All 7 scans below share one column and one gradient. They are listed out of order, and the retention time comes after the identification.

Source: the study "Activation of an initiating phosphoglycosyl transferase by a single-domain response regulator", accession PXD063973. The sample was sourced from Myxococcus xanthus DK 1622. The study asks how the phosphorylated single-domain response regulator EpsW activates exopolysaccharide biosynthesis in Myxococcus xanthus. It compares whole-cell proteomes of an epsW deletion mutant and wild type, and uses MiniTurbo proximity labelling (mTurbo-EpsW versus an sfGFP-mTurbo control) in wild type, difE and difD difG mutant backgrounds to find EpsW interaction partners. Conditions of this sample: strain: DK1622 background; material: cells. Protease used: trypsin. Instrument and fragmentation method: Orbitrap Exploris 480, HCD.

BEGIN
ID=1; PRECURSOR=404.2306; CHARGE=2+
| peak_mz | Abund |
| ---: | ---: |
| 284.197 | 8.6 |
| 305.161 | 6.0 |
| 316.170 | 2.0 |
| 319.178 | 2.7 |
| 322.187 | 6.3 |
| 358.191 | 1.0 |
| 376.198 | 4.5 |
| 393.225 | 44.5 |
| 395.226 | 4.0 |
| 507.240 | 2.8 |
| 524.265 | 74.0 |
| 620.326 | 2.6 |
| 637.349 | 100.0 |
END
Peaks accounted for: y_2 322.187, y_3 393.225, y_4 524.265, y_5 637.349, y_5 2+ 319.178, b_3 284.197, y_2-NH3 305.161, y_3-NH3 376.198, y_4-NH3 507.240, y_5-NH3 620.326, p-H2O 2+ 395.226, int(LMA) 316.170
Interpretation: GILMAFR (prob. 0.99)
Eluted at 27.9 min

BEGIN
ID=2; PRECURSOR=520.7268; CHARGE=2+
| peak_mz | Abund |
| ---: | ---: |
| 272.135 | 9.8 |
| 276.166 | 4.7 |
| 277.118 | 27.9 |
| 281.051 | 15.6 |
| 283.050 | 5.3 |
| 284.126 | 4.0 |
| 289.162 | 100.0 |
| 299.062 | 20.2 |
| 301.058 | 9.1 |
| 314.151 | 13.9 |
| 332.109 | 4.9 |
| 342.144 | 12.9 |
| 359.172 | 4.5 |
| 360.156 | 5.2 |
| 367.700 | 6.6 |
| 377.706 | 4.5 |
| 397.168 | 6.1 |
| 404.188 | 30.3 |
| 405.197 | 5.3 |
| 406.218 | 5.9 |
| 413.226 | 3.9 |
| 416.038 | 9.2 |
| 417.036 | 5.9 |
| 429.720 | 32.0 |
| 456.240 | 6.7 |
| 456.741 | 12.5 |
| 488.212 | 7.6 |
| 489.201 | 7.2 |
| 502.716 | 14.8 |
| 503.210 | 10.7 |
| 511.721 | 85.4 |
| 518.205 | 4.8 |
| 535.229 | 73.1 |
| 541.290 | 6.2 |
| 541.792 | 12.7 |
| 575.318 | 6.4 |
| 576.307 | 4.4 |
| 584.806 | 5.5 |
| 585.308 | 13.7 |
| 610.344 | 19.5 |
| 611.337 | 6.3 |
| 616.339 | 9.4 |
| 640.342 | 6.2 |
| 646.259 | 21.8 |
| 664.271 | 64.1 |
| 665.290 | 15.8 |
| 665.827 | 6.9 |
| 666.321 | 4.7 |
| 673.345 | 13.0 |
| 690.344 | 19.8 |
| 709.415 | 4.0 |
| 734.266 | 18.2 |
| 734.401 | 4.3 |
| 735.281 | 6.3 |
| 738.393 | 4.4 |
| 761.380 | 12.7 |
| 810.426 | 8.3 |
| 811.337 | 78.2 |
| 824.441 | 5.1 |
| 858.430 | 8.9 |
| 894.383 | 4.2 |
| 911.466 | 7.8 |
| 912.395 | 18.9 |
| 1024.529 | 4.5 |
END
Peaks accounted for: y_2 289.162, y_3 404.188, y_4 535.229, y_5 664.271, y_6 811.337, y_7 912.395, y_2-NH3 272.135, y_4-NH3 518.205, y_5-H2O 646.259, y_6-H2O 2+ 397.168, y_7-H2O 894.383, b_3-H2O 359.172, b_3-NH3 360.156, b_4-H2O 488.212, b_4-NH3 489.201, p-H2O 2+ 511.721, int(FE) 277.118
Interpretation: QTFEMDNR (prob. 0.99)
Eluted at 14.3 min

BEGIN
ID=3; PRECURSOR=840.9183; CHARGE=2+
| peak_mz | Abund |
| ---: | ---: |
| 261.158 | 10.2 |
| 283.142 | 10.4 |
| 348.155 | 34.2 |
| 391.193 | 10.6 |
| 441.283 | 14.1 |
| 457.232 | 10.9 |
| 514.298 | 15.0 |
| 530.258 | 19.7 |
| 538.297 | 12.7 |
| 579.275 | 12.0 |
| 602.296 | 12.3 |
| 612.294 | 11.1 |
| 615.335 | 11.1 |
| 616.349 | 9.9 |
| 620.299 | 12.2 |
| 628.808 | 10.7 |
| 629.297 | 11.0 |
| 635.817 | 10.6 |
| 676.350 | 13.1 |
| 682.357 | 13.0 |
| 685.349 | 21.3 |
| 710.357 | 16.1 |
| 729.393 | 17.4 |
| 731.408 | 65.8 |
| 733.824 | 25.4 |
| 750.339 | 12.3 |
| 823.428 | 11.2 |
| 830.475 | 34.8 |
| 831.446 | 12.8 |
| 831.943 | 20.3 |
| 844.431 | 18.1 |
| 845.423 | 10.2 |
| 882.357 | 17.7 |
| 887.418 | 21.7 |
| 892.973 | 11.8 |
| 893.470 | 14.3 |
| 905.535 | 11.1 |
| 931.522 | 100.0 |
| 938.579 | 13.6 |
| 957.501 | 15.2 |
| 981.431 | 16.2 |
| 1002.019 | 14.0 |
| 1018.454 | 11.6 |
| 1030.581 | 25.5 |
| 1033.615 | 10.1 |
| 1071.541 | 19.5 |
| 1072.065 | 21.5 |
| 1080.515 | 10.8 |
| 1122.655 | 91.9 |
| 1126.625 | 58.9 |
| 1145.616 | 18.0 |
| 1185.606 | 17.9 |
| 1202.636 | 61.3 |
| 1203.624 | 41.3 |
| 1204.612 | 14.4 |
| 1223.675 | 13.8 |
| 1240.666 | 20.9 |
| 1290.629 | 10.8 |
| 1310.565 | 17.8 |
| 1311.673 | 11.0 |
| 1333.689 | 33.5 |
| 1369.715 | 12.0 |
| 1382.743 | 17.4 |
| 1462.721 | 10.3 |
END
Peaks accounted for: y_7 731.408, y_8 830.475, y_9 931.522, y_10 1030.581, y_11 1145.616, y_12 1202.636, y_13 1333.689, y_14 1462.721, b_3 348.155, y_12-NH3 1185.606
Interpretation: AFEMGDVTVGELSVAR (prob. 0.99)
Eluted at 31.0 min

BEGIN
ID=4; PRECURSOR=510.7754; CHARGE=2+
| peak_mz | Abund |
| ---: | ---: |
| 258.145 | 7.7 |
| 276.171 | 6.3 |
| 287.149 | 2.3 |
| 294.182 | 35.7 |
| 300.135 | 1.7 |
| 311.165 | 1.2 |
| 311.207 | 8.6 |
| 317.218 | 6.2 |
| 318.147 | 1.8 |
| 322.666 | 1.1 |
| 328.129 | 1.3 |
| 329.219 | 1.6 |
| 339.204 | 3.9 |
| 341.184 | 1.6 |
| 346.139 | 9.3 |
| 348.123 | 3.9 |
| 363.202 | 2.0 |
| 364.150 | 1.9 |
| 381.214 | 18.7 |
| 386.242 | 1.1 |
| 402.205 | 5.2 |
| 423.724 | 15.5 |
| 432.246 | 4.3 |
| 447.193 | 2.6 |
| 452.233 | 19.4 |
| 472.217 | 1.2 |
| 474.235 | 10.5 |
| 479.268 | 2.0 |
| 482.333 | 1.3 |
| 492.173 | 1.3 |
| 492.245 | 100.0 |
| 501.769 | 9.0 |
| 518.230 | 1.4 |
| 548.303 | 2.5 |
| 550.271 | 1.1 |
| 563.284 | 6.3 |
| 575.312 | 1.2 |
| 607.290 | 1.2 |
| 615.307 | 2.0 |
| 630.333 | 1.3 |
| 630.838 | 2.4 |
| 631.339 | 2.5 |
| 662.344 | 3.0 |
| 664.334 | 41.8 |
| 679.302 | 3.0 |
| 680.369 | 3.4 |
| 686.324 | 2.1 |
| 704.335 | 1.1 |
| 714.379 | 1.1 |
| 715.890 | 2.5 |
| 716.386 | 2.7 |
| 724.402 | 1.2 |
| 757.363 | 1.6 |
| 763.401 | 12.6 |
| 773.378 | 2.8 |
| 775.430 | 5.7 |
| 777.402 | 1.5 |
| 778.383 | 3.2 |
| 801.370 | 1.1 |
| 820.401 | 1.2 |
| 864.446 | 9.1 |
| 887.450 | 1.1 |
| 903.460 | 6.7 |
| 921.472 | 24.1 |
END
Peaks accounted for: y_3 317.218, y_4 432.246, y_5 563.284, y_6 664.334, y_7 763.401, y_8 864.446, y_9 921.472, b_3 258.145, b_7 704.335, y_8-H2O 2+ 423.724, y_9-H2O 903.460, y_9-H2O 2+ 452.233, b_4-H2O 339.204, b_7-H2O 686.324, p-H2O 2+ 501.769, int(TMD) 348.123, int(VTMD) 447.193
Interpretation: VGTVTMDVAK (prob. 0.99)
Eluted at 16.8 min

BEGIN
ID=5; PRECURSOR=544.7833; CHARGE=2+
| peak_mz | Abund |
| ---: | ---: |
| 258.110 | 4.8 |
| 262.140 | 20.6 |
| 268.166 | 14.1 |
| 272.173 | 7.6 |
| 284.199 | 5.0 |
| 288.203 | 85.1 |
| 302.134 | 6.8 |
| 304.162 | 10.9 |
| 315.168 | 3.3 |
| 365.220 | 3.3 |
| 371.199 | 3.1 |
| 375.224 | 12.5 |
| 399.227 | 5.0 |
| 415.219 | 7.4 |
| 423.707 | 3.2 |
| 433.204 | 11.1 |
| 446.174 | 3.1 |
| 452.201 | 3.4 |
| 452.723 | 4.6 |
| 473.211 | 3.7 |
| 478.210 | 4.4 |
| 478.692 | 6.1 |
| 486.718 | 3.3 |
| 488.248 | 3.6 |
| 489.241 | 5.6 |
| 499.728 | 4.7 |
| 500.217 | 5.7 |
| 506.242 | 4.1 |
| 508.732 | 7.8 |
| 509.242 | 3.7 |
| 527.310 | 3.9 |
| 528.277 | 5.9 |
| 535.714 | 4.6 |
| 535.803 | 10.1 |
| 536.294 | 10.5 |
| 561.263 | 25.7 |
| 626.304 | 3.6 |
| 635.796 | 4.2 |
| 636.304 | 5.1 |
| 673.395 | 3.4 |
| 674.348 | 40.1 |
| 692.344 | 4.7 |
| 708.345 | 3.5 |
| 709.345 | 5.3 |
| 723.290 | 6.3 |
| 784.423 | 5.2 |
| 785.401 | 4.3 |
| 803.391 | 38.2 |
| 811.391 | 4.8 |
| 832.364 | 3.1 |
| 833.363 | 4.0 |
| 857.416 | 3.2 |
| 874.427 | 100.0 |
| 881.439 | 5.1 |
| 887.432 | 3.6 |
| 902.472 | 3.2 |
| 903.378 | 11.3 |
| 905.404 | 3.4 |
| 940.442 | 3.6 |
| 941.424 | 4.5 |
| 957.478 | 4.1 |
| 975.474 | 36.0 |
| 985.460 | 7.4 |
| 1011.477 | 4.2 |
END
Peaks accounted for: y_2 304.162, y_3 433.204, y_4 561.263, y_5 674.348, y_6 803.391, y_7 874.427, y_8 975.474, b_4 415.219, b_7 785.401, b_3-H2O 268.166, int(QE) 258.110, int(TAE) 302.134
Interpretation: LTAELQEER (prob. 0.99)
Eluted at 14.6 min

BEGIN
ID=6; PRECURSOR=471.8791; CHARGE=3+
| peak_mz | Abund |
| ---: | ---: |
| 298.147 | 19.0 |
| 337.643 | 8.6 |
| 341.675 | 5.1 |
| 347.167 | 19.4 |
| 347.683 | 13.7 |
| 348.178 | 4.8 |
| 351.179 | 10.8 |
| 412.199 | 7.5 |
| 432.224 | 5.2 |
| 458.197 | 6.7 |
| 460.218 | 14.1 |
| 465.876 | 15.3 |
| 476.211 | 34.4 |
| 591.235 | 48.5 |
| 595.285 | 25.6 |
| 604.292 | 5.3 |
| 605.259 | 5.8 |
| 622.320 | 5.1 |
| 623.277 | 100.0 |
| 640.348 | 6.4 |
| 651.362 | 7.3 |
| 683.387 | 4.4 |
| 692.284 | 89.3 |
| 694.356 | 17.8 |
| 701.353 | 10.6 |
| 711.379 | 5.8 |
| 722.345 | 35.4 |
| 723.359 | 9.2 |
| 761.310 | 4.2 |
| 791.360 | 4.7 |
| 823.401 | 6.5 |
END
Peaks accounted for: y_3 347.167, y_4 476.211, y_5 591.235, y_6 692.284, y_7 791.360, b_4 460.218, b_5 623.277, b_6 722.345, b_7 823.401, b_7 2+ 412.199, y_4-H2O 458.197, y_6-H2O 2+ 337.643, b_5-H2O 605.259, a_5 595.285, a_6 694.356, p-H2O 3+ 465.876
Interpretation: SRESYVTDEDGR (prob. 0.99)
Eluted at 8.9 min

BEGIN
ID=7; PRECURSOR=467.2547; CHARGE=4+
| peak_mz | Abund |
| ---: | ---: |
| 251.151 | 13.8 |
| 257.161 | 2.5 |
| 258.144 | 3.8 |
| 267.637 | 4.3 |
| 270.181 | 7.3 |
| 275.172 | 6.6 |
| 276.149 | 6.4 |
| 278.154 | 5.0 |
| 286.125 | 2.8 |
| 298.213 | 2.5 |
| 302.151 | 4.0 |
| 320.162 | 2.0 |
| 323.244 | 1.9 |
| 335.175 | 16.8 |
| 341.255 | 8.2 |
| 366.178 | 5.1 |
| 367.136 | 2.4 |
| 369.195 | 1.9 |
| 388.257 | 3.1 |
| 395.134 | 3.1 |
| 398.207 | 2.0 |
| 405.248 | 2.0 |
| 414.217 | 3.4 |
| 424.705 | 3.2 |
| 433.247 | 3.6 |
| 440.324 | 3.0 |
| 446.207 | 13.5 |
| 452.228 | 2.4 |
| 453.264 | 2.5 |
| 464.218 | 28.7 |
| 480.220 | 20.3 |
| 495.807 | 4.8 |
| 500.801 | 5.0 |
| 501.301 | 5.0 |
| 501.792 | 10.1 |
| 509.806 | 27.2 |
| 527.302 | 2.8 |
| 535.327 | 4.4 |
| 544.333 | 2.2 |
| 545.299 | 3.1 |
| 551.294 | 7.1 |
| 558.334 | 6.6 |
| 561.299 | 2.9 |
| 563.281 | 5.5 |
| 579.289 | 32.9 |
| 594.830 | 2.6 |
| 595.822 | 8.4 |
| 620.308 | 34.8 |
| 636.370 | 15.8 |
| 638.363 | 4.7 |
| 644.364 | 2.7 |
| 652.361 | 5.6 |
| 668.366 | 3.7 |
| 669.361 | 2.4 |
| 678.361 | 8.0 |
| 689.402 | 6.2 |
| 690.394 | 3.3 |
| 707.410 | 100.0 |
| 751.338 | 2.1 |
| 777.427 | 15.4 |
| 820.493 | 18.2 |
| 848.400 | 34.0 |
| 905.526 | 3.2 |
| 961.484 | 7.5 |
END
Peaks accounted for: y_2 278.154, y_3 335.175, y_4 464.218, y_5 563.281, y_6 620.308, y_8 848.400, y_8 2+ 424.705, y_9 961.484, y_10 2+ 545.299, y_11 2+ 594.830, y_12 2+ 644.364, b_2 251.151, b_3 366.178, b_4 480.220, b_5 579.289, b_6 678.361, b_7 777.427, b_8 905.526, b_8 2+ 453.264, b_9 2+ 509.806, b_10 2+ 558.334, b_12 2+ 652.361, y_4-H2O 446.207, b_9-H2O 2+ 500.801, a_4 452.228, a_5 551.294, int(VKI) 341.255, int(HDN) 367.136, int(VVKI) 440.324, b_9-H2O 2+ M+1 501.301
Interpretation: IHDNVVVKIPMGVEGMK (prob. 0.99)
Further peaks fit a co-eluting peptide: LLATFIQK (2+, m/z 467.29): y_2 275.172, b_3 298.213, y_3 388.257, y_4 535.327, y_5 636.370, y_6 707.410, y_7 820.493
Eluted at 24.8 min